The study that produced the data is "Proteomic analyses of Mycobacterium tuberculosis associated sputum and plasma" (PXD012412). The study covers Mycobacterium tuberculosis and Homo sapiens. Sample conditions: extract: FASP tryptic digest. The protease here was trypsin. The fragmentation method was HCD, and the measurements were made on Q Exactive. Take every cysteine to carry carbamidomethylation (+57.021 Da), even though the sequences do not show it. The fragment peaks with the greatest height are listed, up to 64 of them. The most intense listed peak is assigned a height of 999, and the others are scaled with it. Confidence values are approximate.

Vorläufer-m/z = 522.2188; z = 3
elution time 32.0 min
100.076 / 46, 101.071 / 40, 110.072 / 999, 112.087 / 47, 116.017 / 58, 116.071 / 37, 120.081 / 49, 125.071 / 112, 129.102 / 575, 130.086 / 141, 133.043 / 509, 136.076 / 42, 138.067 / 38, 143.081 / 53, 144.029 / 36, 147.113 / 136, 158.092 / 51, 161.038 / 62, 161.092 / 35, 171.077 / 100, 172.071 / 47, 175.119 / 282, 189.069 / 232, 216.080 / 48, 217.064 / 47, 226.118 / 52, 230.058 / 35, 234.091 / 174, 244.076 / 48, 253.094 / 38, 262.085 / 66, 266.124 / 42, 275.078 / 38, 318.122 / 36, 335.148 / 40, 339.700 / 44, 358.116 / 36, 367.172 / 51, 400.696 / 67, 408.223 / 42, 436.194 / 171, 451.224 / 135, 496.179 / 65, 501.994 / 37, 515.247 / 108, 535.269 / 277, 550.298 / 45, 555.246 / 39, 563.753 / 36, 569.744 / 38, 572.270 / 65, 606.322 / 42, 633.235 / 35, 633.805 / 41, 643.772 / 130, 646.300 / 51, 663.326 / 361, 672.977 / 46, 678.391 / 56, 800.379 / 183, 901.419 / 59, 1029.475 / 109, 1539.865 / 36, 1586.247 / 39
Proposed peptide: CTCNGATHQVTCR [near certain, 99%]
PTMs: only the fixed ones; Molecular formula: C58H97N23O22S3; Calculated monoisotopic mass: 1563.6341 Da; Bonds covered: 10 of 12; Protein: IgGFc-binding protein (FCGBP, Q9Y6R7); Residues: 824-836; Taxon: Homo sapiens; Observed mass: 1563.635 Da; Stretches of unproven order: C1-T2, G5-A6
Peaks accounted for:
Imm-H: 110.072
a1: 133.043
y5: 663.326
y1: 175.119
y4: 535.269
y6: 800.379
a2: 234.091
y3: 436.194
y7^2: 451.224
y11-NH3^2: 643.772
y9: 1029.475
y9^2: 515.247
y6^2: 400.696
b2: 262.085
y10^2: 572.270
y7: 901.419
y1-NH3: 158.092
internal THQ: 367.172
y5-NH3: 646.300
b2-H2O: 244.076
Imm-R-NH3: 112.087
internal NG: 172.071
internal HQ: 266.124
y2: 335.148
Imm-Q: 101.071
internal CN: 275.078
y10-NH3^2: 563.753
y2-NH3: 318.122